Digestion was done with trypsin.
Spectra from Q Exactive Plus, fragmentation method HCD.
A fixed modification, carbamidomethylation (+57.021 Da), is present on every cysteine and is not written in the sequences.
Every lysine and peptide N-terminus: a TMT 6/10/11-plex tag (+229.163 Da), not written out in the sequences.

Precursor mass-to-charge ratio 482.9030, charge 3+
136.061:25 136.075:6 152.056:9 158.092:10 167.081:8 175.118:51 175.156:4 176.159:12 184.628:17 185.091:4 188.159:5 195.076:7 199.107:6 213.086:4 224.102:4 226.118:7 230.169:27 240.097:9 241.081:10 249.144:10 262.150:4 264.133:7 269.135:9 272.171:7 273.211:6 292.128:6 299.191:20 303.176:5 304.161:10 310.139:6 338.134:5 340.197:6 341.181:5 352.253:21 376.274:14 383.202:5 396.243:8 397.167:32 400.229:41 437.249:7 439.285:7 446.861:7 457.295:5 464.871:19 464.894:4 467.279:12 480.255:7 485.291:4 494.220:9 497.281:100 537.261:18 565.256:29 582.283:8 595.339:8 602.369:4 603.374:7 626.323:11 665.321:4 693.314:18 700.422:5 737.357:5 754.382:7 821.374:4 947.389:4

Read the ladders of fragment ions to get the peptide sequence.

Converting the precursor at m/z 482.9030 (3+) to neutral mass gives 1445.687 Da.

The y series is read from the C-terminus and starts from water plus a proton (19.018):
y1 175.118: +156.100 = R
y2 303.176: +128.058 = Q
y3 400.229: +97.053 = P
y4 497.281: +97.052 = P
y5 626.323: +129.042 = E
y6 754.382: +128.059 = Q
Spacing between the final y ion and MH+: 692.31 = a gap, not read here

b ladder (N-terminus first), start = proton (1.007):
b1 397.167: +396.160 = S(+79.97) with the terminal +229.16
b2 494.220: +97.053 = P
b3 565.256: +71.036 = A
b4 693.314: +128.058 = Q
b5 821.374: +128.060 = Q

Matched to S(+79.97)PAQQEPPQR, 1445.687 Da calc.

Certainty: near certain, 99%
Ions assigned: y(1)-NH3 (158.092) | y(1) (175.118) | internal PQ (226.118) | cleaved tag (230.169) | y(4)(2+) (249.144) | y(2) (303.176) | y(3)-NH3 (383.202) | b(2)-H3PO4 (396.243) | b(1) (397.167) | y(3) (400.229) | b(3)-H3PO4 (467.279) | y(4)-NH3 (480.255) | b(2) (494.220) | y(4) (497.281) | a(3) (537.261) | b(3) (565.256) | b(4)-H3PO4 (595.339) | y(5) (626.323) | a(4) (665.321) | b(4) (693.314) | y(6)-NH3 (737.357) | y(6) (754.382) | b(5) (821.374)